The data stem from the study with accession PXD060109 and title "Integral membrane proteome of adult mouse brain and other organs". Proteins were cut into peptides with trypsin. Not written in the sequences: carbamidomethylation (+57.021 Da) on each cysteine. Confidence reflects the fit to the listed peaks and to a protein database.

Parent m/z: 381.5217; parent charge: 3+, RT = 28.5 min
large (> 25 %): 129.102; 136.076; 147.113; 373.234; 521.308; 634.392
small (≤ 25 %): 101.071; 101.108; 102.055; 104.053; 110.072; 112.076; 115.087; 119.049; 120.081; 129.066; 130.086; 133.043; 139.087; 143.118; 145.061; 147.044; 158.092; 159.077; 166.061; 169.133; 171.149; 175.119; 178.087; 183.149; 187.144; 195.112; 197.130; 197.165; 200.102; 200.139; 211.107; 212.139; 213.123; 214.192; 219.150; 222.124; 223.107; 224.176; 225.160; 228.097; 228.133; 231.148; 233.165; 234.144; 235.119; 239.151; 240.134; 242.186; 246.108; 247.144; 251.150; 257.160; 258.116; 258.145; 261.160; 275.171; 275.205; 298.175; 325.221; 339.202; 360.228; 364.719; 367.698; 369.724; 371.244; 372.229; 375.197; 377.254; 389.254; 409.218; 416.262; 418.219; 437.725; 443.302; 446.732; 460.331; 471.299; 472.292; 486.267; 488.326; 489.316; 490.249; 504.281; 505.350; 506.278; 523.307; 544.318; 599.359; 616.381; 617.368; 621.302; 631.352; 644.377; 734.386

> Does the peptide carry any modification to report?
No.

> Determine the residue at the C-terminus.
Lysine [K].

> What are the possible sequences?
YSGTLDCAKK
P(correct): 99%

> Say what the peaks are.
K immonium 101.108
y1-H2O 129.102
y1-NH3 130.086
C(cam) immonium 133.043
Y immonium 136.076
y1 147.113
a2 223.107
y2 275.205
y6++ 367.698
y7-H2O++ 409.218
y7++ 418.219
y8-H2O++ 437.725
y8++ 446.732
y9++ 490.249
y4 506.278
y5 621.302
y6 734.386

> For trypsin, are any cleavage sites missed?
The missed-cleavage count is 1, with no cut after K9.

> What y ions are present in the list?
y1, y2, y4, y5, y6, y7, y8 and y9.